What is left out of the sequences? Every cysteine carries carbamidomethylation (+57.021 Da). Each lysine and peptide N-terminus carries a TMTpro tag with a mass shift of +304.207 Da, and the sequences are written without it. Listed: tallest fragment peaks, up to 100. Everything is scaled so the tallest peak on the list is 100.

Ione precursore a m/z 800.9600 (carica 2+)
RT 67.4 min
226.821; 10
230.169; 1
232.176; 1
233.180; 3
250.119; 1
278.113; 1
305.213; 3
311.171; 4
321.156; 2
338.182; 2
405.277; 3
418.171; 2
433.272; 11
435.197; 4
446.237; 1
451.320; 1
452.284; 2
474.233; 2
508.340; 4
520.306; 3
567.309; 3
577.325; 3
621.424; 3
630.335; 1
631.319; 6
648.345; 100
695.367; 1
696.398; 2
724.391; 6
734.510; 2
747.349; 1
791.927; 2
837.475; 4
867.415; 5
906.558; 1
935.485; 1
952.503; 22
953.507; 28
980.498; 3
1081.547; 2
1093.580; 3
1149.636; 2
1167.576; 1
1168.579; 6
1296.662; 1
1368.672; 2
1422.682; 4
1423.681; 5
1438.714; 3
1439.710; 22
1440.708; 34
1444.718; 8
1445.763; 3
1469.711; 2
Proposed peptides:
- FDQGDIIGK: 90%
Calculated mass: 1599.9118 Da
Mass error: -3.9 ppm
Explained intensity: 9%
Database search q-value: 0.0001
Protein: Penicillin-binding protein (Bd2460, Q6MKD9)
Residues: 198-206
Species: Bdellovibrio bacteriovorus
Observed mass: 1599.905 Da
Order taken from the database: G4-D5
Fragment matches: 867.415: b5; 508.340: y2; 980.498: b6; 567.309: b2; 621.424: y3; 305.213: cleaved tag; 1093.580: b7; 734.510: y4; 1149.636: y8; 452.284: b1; 451.320: y1; 906.558: y6; 695.367: b3
Apparently also in the isolation window: QSGFLDPVNYR [z=2] - 338.182: y2; 520.306: b2; 577.325: b3; 648.345: y5; 724.391: b4; 837.475: b5; 952.503: b6; 1167.576: y10

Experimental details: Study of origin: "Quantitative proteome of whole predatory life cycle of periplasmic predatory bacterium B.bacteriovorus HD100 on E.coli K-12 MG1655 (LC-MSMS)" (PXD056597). Sampled organism(s): Bdellovibrio bacteriovorus HD100. Sample conditions: strain: HD100 and K-12 MG1655; material: cell pellet; genotype: wild type; medium: Ca/HEPES buffer. The digestion used trypsin. Note that the instrument was Orbitrap Fusion Lumos.